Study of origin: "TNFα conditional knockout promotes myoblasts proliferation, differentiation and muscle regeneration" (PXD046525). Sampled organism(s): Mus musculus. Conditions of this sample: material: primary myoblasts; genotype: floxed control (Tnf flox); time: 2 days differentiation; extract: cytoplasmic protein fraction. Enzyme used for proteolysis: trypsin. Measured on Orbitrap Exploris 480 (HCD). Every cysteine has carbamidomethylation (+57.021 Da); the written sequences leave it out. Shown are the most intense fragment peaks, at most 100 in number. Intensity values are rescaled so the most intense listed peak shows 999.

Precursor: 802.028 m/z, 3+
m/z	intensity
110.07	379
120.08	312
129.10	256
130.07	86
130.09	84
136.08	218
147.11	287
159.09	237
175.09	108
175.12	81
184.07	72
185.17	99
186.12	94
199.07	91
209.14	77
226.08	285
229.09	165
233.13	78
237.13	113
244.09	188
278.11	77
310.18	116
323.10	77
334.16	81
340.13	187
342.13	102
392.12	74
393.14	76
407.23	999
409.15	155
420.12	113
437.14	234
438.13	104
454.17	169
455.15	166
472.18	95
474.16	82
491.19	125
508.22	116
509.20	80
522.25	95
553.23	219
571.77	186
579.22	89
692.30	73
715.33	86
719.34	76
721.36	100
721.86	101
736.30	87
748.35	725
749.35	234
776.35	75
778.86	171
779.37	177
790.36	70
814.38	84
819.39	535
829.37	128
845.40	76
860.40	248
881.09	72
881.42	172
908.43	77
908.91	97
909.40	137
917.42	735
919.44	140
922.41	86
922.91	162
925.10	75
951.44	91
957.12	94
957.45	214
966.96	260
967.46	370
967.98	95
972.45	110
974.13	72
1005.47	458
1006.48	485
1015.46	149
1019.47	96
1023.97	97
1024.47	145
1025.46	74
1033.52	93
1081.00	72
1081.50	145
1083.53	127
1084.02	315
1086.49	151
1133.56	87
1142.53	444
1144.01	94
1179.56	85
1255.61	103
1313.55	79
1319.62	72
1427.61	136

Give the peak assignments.
110.07: Imm-H
129.10: y1-H2O
130.09: y1-NH3
136.08: Imm-Y
147.11: y1
159.09: Imm-W
226.08: b2-H2O
229.09: internal NN
244.09: b2
278.11: internal NY
310.18: y2
340.13: b3-H2O
342.13: internal PED
393.14: internal NYD
407.23: y3
454.17: b4-H2O
455.15: b4-NH3
472.18: b4
522.25: y4
553.23: b5-H2O
571.77: y9²⁺
579.22: internal NYDW
721.36: y11²⁺
721.86: y11²⁺+i
748.35: y6
778.86: y12²⁺
819.39: y7
860.40: y13²⁺
908.43: y14-H2O²⁺
908.91: y14-NH3²⁺
909.40: y14-NH3²⁺+i
917.42: y14²⁺
966.96: y15²⁺
967.46: y15²⁺+i
1005.47: y8
1006.48: y8+i
1015.46: y16-NH3²⁺
1023.97: y16²⁺
1024.47: y16²⁺+i
1081.00: y17²⁺
1081.50: y17²⁺+i
1142.53: y9
1255.61: y10

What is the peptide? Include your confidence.
ENNNVNYDWIHWAPEDPYK (confidence 99%)

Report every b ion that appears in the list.
b2 and b4.